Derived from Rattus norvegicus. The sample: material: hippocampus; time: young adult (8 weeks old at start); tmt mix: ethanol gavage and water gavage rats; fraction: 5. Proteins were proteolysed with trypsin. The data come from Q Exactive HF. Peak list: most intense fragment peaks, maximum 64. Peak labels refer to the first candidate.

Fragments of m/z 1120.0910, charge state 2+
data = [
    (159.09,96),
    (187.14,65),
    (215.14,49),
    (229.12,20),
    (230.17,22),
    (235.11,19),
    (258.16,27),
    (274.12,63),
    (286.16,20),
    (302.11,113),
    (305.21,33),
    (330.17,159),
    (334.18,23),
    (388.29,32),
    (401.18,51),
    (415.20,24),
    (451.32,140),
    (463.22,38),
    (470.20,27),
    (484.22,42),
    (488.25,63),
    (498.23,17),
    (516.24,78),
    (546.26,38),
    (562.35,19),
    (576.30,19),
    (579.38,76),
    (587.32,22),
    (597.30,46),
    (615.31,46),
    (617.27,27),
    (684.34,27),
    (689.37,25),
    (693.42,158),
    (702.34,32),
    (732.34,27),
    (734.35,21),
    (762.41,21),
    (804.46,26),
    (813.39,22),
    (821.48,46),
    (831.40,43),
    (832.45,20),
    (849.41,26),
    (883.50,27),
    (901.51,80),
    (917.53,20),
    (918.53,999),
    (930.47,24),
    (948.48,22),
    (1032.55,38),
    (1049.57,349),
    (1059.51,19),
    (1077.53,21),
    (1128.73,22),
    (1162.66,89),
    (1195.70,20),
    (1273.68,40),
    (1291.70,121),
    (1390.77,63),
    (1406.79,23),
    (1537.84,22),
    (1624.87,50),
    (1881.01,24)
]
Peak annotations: y1 +K[+304.2071] 451.32, y2 +Q 579.38, y3 +N 693.42, y4 +Q 821.48, y5 +P 918.53, y6 +M 1049.57, y7 +I 1162.66, y8 +E 1291.70, y9 +V 1390.77, y10 +F 1537.84, y11 +S 1624.87, b2 +TI 215.14, b3 +D 330.17, b4 +W 516.24, b5 +V 615.31, b6 +S 702.34, b7 +F 849.41, b8 +V 948.48, b9 +E 1077.53, y2-NH3 562.35, y4-NH3 804.46, y5-NH3 901.51, y6-NH3 1032.55, y8-H2O 1273.68, b4-H2O 498.23, b5-H2O 597.30, b6-H2O 684.34, b7-H2O 831.40, b8-H2O 930.47, b9-H2O 1059.51, a2 187.14, a4 488.25, a5 587.32, internal-ID 229.12, internal-SF 235.11, internal-WV-CO 258.16, internal-DW-CO 274.12, internal-WV 286.16, internal-DW 302.11, internal-VSF 334.18, internal-DWV 401.18, internal-IDW 415.20, internal-SFVE 463.22, immonium W 159.09, intact tag 305.21
ID: TIDWVSFVEIMPQNQK[+304.2071], 0.99
Calculated monoisotopic mass: 2238.1679 Da | Matched intensity: 88% | Precursor neutral mass: 2238.167 Da | Order taken from the database: T1-I2